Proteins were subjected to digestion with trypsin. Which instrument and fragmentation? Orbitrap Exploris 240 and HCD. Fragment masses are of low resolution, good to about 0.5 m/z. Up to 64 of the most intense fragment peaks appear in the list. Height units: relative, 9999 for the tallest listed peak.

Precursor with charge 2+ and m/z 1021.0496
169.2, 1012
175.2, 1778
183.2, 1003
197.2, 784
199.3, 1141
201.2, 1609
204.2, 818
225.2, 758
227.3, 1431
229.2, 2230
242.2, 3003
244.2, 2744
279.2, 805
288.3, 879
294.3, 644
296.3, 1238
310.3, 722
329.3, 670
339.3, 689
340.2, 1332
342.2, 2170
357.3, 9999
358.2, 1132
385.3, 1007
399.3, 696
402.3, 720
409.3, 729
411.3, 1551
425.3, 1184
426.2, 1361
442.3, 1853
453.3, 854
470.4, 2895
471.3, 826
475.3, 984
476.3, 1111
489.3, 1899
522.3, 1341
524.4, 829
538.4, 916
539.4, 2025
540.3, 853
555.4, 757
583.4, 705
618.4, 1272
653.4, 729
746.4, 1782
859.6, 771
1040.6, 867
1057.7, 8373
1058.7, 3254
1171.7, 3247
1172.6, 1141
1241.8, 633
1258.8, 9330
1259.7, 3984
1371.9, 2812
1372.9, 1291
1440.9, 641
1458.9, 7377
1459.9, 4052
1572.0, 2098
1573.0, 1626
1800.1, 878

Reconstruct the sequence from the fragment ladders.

The precursor, m/z 1021.0496 with charge state 2+, has neutral mass 2040.085 Da.

We read the y series from the C-terminus, starting from water plus a proton (19.018):
y1 175.2: +156.2 = R
y2 288.3: +113.1 = L/I
y3 402.3: +114.0 = N
y4 489.3: +87.0 = S
y5 618.4: +129.1 = E
y6 746.4: +128.0 = K/Q
y7 859.6: +113.2 = L/I
y9 1057.7: +198.1 = a mass that would fit P + T, or V + V
y10 1171.7: +114.0 = N
y11 1258.8: +87.1 = S
y12 1371.9: +113.1 = L/I
y13 1458.9: +87.0 = S
y14 1572.0: +113.1 = L/I
y16 1800.1: +228.1 = a mass that would fit D + L/I, or E + V, or M + P, or N + N
From the final y ion to the full peptide (MH+): 241.0 = a mass that would fit K/Q + L/I

b ions read from the N-terminal end; the starting point is a proton (1.007):
b2 242.2: +241.2 = a mass that would fit K/Q + L/I
b3 357.3: +115.1 = D
b4 470.4: +113.1 = L/I
b5 583.4: +113.0 = L/I

These singly charged ions give only part of the sequence: (241.2 Da)DLLSLSN(198.1 Da)L(K/Q)ESNLR. Read L as L or I.

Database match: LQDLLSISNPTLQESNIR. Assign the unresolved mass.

241.2: LQ, 241.143 by calculation
198.1: PT, 198.100 by calculation
Its calculated mass is 2040.085 Da, and the precursor gives 2040.085.

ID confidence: confident
Fragment ions:
- 357.3: b3
- 1258.8: y11
- 1057.7: y9
- 1458.9: y13
- 1459.9: y13 isotope
- 1259.7: y11 isotope
- 1058.7: y9 isotope
- 1171.7: y10
- 242.2: b2
- 470.4: b4
- 1371.9: y12
- 1572.0: y14
- 489.3: y4
- 442.3: a4
- 746.4: y6
- 175.2: y1
- 1573.0: y14 isotope
- 340.2: b3-NH3
- 1372.9: y12 isotope
- 618.4: y5
- 1172.6: y10 isotope
- 358.2: b3 isotope
- 385.3: y3-NH3
- 288.3: y2
- 1800.1: y16
- 1040.6: y9-NH3
- 453.3: b4-NH3
- 859.6: y7
- 225.2: b2-NH3
- 555.4: a5
- 653.4: b6-NH3
- 402.3: y3
- 583.4: b5
- 339.3: b3-H2O
- 329.3: a3
- 1440.9: y13-H2O
- 1241.8: y11-NH3